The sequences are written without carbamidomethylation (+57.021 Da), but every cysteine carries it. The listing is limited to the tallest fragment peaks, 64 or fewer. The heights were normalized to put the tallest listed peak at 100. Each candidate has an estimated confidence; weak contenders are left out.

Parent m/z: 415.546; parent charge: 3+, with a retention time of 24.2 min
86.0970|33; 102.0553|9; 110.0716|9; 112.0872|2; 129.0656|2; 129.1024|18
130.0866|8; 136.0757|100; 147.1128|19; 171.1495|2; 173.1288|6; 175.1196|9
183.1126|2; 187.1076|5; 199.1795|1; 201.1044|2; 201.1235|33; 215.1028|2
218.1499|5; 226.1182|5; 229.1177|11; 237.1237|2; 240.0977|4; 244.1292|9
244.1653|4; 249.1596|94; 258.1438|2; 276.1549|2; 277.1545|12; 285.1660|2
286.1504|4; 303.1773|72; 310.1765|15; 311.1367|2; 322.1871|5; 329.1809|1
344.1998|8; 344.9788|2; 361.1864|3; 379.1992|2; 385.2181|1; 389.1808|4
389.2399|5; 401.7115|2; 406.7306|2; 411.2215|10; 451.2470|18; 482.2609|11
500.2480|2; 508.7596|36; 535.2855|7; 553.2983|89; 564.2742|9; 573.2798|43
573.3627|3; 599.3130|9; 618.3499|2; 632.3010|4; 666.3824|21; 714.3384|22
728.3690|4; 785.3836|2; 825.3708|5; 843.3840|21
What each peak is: 86.10 immonium L/I | 102.06 immonium E | 112.09 immonium R-NH3 | 175.12 y1 | 201.12 a2 | 229.12 b2 | 285.17 y2-H2O | 286.15 y2-NH3 | 303.18 y2 | 344.20 y5++ | 385.22 internal DRL | 401.71 y6++ | 451.25 y7++ | 500.25 y8-NH3++ | 508.76 y8++ | 564.27 y9-H2O++ | 573.28 y9++ | 714.34 b6 | 785.38 y6-NH3
Sequence: VEDVDRLDQR (confidence 99%)
PTMs: none | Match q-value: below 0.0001 | From protein: Glycogen phosphorylase, muscle form (PYGM, P00489)

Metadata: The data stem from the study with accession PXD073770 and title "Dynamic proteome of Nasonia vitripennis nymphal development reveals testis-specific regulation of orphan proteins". Material from Nasonia vitripennis was analysed. Peptides were generated by digestion with trypsin. Acquisition instrument: Q Exactive HF.